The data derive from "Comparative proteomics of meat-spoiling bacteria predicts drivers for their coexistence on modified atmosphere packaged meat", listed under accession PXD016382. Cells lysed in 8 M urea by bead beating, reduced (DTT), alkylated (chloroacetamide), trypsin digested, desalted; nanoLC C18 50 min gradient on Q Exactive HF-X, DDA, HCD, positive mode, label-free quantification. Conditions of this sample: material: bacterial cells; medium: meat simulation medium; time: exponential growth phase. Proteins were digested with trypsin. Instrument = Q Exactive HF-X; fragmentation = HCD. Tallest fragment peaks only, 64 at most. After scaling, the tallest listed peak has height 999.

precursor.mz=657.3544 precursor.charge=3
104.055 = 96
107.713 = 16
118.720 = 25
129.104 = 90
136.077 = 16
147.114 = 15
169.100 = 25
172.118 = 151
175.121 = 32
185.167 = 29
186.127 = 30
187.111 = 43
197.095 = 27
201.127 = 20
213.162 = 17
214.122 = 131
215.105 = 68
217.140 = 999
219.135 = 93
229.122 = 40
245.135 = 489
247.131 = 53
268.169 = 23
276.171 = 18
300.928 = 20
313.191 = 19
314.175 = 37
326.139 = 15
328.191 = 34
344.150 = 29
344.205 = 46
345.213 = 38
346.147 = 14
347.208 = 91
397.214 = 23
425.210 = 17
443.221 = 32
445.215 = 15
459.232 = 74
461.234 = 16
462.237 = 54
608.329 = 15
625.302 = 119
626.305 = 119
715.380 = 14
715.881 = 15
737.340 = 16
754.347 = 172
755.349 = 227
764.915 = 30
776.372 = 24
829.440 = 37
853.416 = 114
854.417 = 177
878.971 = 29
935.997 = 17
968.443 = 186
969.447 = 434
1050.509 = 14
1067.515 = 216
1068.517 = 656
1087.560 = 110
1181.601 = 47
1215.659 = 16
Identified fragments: {"104.055": "imm M", "129.104": "y1-H2O", "147.114": "y1", "186.127": "a2", "197.095": "b2-NH3", "214.122": "b2", "313.191": "b3", "328.191": "y3-NH3", "345.213": "y3", "425.210": "b4-NH3", "608.329": "y11²⁺", "715.380": "y13²⁺", "715.881": "y13²⁺ iso1", "764.915": "y14²⁺", "776.372": "y7", "829.440": "y15²⁺", "878.971": "y16²⁺", "935.997": "y17²⁺", "1087.560": "y10", "1215.659": "y11"}
Proposed sequence: VNVEVDVKPTLGMENPTK - 90%
Mods: none
Chemical formula: C85H144N22O29S
Precursor mass error: +11.3 ppm
Cleavages seen: 10 of 17
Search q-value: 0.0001
Precursor neutral mass: 1969.041 Da
Order taken from the database: D6-V7, P9-L11, G12-N15, P16-T17
Probably mixed in: MIVDVEYDATR, 2+, precursor 656.33. Ions: y1 175.121, b2 245.135, y2 276.171, b3 344.205, y3 347.208, b4 459.232, y4 462.237, y5 625.302, y6 754.347, y7 853.416, y8 968.443, y9 1067.515